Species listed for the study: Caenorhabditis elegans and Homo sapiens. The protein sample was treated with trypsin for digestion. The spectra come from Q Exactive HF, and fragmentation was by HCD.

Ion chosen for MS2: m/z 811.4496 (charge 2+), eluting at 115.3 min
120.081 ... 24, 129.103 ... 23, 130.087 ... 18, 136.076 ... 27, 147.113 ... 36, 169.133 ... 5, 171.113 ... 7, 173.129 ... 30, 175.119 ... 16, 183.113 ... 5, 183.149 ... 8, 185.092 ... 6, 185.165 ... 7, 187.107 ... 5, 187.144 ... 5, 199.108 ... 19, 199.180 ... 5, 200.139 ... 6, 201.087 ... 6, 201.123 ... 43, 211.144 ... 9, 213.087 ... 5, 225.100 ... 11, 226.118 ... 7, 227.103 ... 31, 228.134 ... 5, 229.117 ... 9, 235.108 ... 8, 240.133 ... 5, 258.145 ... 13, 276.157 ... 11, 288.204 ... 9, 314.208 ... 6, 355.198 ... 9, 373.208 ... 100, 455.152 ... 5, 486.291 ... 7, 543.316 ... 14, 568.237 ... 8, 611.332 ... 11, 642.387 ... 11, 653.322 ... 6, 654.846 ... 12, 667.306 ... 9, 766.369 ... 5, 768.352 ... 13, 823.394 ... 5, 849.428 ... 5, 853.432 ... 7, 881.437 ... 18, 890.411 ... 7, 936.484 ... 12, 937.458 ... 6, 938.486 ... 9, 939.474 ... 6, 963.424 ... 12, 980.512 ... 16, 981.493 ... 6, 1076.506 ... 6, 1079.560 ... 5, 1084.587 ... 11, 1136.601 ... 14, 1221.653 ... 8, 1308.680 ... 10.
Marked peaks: 129.103 -> y1-H2O; 130.087 -> y1-NH3; 147.113 -> y1; 171.113 -> internal GL; 173.129 -> a2; 183.113 -> b2-H2O; 183.149 -> internal LP-CO; 199.108 -> internal PE-CO; 201.123 -> b2; 211.144 -> internal LP; 225.100 -> internal SH; 227.103 -> internal PE; 229.117 -> internal DL; 258.145 -> y2-H2O; 276.157 -> y2; 314.208 -> b3; 355.198 -> y3-H2O; 373.208 -> y3; 455.152 -> internal SHDD; 486.291 -> y4; 543.316 -> y5; 611.332 -> y11^2; 642.387 -> y6; 653.322 -> b6; 654.846 -> y12^2; 768.352 -> b7; 881.437 -> b8; 980.512 -> b9; 1079.560 -> b10; 1084.587 -> y10; 1136.601 -> b11; 1221.653 -> y11; 1308.680 -> y12
Best candidate: SLISHDDLVVGLPEK
Confidence: very high
Could also be: none in contention
Molecular formula: C72H120N18O24
Calculated mass: 1620.8723 Da
Bonds covered: 13 of 14
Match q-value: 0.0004
Taxon: Caenorhabditis elegans
Observed mass: 1620.885 Da
Peptide ends: one end was not made by the enzyme